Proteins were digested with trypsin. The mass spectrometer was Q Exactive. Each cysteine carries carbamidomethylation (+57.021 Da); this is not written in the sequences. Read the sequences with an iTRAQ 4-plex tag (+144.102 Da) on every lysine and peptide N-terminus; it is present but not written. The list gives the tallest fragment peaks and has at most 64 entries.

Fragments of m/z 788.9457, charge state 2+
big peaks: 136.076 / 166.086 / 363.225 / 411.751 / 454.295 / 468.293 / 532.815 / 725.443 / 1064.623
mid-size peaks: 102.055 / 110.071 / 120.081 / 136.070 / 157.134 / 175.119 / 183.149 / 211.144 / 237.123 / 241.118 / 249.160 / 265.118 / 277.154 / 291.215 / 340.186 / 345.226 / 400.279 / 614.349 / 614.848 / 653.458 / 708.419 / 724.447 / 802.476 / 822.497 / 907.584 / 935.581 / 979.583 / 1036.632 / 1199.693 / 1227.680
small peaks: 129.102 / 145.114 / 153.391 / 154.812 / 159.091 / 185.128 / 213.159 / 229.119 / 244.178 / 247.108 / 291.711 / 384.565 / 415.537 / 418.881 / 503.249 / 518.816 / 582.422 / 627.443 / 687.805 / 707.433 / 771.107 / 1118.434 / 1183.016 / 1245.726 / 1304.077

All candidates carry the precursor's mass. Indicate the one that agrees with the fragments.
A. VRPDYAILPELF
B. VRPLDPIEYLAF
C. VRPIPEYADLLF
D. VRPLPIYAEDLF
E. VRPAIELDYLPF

B, that is, VRPLDPIEYLAF.

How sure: almost certain
Peak annotations:
b(5) 725.44
Imm-Y 136.08
b(8)++ 532.82
b(8) 1064.62
b(6)++ 411.75
b(7)++ 468.29
y(1) 166.09
a(8) 1036.63
internal-PL-CO 183.15
Imm-F 120.08
b(9) 1227.68
internal-PIE 340.19
b(5)-NH3 708.42
b(6) 822.50
b(7) 935.58
y(2) 237.12
a(9) 1199.69
b(2) 400.28
a(7) 907.58
internal-YL-CO 249.16
b(9)++ 614.35
internal-PL 211.14
internal-YL 277.15
internal-LA-CO 157.13
Imm-E 102.06
internal-PIEY 503.25
b(5)-H2O 707.43
internal-LA 185.13
internal-LD 229.12
b(1) 244.18